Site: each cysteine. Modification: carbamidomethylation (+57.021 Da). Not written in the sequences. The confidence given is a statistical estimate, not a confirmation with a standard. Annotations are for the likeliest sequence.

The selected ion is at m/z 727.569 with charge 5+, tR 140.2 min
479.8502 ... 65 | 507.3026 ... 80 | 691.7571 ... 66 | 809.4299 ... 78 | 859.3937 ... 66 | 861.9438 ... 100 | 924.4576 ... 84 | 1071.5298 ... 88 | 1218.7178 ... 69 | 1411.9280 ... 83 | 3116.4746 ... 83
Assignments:
809.4299  y8
924.4576  y9
1071.5298  y10
861.9438  b16-H2O^2+
Candidate sequences:
  LGQHVPTLHPTSEELTIAGMTFTTFDLGGHAQAR, about even, 60%
  none of these, about even, 40%
Measured neutral mass: 3632.809 Da

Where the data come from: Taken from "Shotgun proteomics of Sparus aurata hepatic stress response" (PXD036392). The biological material was derived from Sparus aurata. Recorded for this sample: material: liver; trial: overcrowding; time: 54 days. Protease: trypsin. Spectrometer: Q Exactive.